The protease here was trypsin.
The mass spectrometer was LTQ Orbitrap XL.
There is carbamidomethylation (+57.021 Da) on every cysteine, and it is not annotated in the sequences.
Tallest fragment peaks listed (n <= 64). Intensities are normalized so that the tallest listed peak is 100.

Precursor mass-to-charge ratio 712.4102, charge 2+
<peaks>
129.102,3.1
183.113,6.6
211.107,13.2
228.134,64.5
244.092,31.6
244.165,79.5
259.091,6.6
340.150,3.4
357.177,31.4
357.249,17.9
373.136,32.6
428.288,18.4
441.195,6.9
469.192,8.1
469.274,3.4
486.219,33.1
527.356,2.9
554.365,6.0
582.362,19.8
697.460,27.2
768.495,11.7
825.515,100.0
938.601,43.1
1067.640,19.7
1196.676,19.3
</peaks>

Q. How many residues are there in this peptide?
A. Peptide length = 14 residues.

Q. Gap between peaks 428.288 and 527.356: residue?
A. A gap of 99.068 fits valine (V), residue mass 99.068.

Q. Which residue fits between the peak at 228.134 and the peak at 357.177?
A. Observed difference: 129.043. Matching residue: glutamate (E). Residue mass: 129.043.

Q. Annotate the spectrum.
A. 244.165 (y2 +PK), 357.249 (y3 +L), 428.288 (y4 +A), 527.356 (y5 +V), 697.460 (y7 +GL), 768.495 (y8 +A), 825.515 (y9 +G), 938.601 (y10 +L), 1067.640 (y11 +E), 1196.676 (y12 +E), 228.134 (b2 +IN), 357.177 (b3 +E), 486.219 (b4 +E), 129.102 (y1-H2O), 211.107 (b2-NH3), 340.150 (b3-NH3), 469.192 (b4-NH3), 244.092 (internal NE), 259.091 (internal EE), 373.136 (internal NEE)

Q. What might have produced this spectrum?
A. INEELGAGLVALPK 0.99